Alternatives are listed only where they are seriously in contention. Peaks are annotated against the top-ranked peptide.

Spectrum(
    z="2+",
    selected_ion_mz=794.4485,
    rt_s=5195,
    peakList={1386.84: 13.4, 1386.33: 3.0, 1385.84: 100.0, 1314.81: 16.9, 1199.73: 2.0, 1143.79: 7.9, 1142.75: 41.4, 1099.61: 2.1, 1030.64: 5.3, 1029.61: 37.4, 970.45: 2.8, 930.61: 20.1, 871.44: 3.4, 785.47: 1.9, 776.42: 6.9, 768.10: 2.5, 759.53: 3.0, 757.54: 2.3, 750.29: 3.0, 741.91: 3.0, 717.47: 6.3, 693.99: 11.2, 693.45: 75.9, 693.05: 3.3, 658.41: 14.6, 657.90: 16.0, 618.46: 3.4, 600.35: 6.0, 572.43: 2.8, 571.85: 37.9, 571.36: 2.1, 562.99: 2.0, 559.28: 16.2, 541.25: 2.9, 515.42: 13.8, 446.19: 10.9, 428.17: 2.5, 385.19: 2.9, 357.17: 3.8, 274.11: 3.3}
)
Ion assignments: y3+ at 274.11; y5-H2O+ at 428.17; y5+ at 446.19; y6-H2O+ at 541.25; y6+ at 559.28; b3-H2O+ at 600.35; b3+ at 618.46; y7+ at 658.41; b4+ at 717.47; y10+ at 871.44; b7+ at 930.61; y11+ at 970.45; b8+ at 1029.61; b8+ 13C at 1030.64; y12+ at 1099.61; b9+ at 1142.75; b9+ 13C at 1143.79; b10+ at 1199.73; b11+ at 1314.81; b12+ at 1385.84
Call: (+304.21)-ALEVGGVVIGDAPS - very strong
Elemental formula: C64[13C]7H119N15[15N]2O23
Protein: Aldehyde dehydrogenase family protein (KY5_5834, A0A291QGX0)
Residues: 427-440
Protein's organism: Streptomyces formicae
Precursor neutral mass: 1586.882 Da

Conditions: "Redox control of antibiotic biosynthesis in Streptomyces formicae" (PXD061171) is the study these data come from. The sample comes from Streptomyces formicae. Conditions of this sample: material: whole-cell biomass; medium: SFM agar; time: 5 days growth. The protein sample was treated with trypsin for digestion. MS instrument: Orbitrap Eclipse | fragmentation: CID. Expect fragment mass errors of up to 0.5 m/z.